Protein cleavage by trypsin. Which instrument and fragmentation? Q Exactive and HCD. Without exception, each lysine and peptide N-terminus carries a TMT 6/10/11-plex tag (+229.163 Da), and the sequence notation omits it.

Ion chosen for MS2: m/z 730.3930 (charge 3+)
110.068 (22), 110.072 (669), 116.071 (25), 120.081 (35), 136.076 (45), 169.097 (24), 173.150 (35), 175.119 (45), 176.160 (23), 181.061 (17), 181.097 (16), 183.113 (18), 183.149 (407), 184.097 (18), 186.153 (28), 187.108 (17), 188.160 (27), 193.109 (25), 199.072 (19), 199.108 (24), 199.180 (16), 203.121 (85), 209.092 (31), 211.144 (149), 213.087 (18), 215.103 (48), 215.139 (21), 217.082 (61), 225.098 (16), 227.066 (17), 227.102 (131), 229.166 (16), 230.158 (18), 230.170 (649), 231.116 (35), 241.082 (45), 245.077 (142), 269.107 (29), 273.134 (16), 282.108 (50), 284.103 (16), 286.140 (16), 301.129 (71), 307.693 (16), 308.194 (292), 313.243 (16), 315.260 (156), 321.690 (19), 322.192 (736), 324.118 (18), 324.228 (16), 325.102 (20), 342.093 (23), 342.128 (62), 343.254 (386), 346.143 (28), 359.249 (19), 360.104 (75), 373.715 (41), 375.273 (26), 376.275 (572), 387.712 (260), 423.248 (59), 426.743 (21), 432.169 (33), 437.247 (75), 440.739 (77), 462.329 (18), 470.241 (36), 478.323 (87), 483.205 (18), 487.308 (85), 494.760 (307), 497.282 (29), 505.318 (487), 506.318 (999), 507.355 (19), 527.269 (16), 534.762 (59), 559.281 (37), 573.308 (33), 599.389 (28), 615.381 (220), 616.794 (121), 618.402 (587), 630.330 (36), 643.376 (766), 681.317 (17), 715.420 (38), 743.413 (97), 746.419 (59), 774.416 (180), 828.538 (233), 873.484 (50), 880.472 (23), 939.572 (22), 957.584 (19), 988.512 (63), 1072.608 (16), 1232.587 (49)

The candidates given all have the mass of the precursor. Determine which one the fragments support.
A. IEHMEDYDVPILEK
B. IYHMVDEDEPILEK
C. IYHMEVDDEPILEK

Pick B, IYHMVDEDEPILEK. Matching b and y ions: 6 for A, 20 for B and 16 for C.

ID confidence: secure
What each peak is:
- 110.072: imm H
- 136.076: imm Y
- 183.149: int(PI-CO)
- 187.108: int(VD-CO)
- 199.108: int(EP-CO)
- 203.121: int(MV-CO)
- 209.092: int(EP-H2O)
- 211.144: int(PI)
- 215.103: int(VD)
- 217.082: int(DE-CO)
- 227.066: int(DE-H2O)
- 227.102: int(EP)
- 230.170: whole tag
- 231.116: int(MV)
- 245.077: int(DE)
- 269.107: int(HM)
- 273.134: int(YH-CO)
- 301.129: int(YH)
- 315.260: a1
- 322.192: b3(2+)
- 324.118: int(DEP-H2O)
- 324.228: int(PIL)
- 342.093: int(DED-H2O)
- 342.128: int(DEP)
- 343.254: b1
- 346.143: int(MVD)
- 359.249: y1-NH3
- 360.104: int(DED)
- 376.275: y1
- 387.712: b4(2+)
- 432.169: int(YHM)
- 437.247: b5(2+)
- 478.323: a2
- 483.205: int(HMVD)
- 487.308: y2-H2O
- 494.760: b6(2+)
- 505.318: y2
- 506.318: b2
- 559.281: b7(2+)
- 615.381: a3
- 616.794: b8(2+)
- 618.402: y3
- 643.376: b3
- 681.317: b9(2+)
- 746.419: a4
- 774.416: b4
- 828.538: y5
- 873.484: b5
- 939.572: y6-H2O
- 957.584: y6
- 988.512: b6
- 1072.608: y7
- 1232.587: b8